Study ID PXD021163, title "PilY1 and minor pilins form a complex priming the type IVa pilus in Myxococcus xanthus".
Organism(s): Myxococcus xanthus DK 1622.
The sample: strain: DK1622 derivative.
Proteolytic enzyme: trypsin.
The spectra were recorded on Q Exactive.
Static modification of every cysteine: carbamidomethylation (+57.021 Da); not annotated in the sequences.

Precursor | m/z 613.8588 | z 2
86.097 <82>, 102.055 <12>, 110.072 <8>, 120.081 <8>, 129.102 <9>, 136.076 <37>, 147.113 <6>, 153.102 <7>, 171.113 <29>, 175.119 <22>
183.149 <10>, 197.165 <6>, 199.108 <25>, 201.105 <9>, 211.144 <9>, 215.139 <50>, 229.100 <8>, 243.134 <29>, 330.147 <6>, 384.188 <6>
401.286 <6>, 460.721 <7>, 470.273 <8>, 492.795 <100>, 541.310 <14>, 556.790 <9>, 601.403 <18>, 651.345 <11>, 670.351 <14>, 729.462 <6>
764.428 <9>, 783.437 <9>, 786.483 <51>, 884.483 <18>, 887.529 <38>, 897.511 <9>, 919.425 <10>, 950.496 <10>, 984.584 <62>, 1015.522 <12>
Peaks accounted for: 86.097 -> Imm-L/I, 102.055 -> Imm-E, 171.113 -> internal-PT-CO, 175.119 -> y1, 199.108 -> internal-PT, 215.139 -> a2, 243.134 -> b2, 384.188 -> internal-PTGQ, 401.286 -> y3, 492.795 -> y9++, 601.403 -> y5, 729.462 -> y6, 786.483 -> y7, 887.529 -> y8, 984.584 -> y9
Peptide call: LEPTGQSLLLR (confident)
Theoretical neutral mass: 1225.7030 Da | Explained intensity: 67% | Bonds covered: 7 of 10 | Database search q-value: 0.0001 | Protein: Glycogen synthase (glgA, Q1DCS0) | Position in protein: 53-63 | Species: Myxococcus xanthus | Precursor neutral mass: 1225.703 Da